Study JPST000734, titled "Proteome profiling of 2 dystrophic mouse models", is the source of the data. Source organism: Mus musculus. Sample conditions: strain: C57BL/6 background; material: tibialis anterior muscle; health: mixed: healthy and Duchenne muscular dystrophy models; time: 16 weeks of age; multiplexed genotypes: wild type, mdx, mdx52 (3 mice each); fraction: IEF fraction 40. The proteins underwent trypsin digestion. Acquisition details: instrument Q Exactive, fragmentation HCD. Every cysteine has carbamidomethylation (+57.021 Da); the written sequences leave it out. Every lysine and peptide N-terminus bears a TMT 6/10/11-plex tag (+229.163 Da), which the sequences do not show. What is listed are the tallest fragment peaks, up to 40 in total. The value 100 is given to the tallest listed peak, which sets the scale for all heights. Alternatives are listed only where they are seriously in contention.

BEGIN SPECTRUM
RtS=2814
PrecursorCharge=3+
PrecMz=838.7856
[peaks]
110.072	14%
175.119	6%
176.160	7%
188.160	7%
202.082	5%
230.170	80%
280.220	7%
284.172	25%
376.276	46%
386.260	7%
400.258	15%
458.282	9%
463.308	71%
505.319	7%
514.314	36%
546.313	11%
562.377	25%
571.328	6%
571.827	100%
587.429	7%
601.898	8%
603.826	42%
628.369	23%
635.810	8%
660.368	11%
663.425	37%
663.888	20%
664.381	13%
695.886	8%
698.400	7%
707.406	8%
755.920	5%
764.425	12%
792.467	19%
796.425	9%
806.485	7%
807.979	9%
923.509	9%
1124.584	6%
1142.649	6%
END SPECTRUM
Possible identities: {"KM(ox)EIDDLASNMETVSK": 0.99}
Modifications: oxidation on M2
Formula: C98[13C]12H187N22[15N]3O36S2
Error: +1.0 ppm
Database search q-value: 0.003
Taxon: Mus musculus
Neutral mass: 2513.335 Da
Order not fixed by the main ion series: M2-D5, S9-N10
Annotated peaks: intact tag = 230.170 | y(1) = 376.276 | y(2) = 463.308 | b(5)(2+) = 546.313 | y(3) = 562.377 | b(1) = 587.429 | b(6)(2+) = 603.826 | b(7)(2+) = 660.368 | y(4) = 663.425 | b(8)(2+) = 695.886 | y(5) = 792.467 | b(10)(2+) = 796.425 | y(6) = 923.509 | y(8) = 1124.584 | b(6)-CH4SO = 1142.649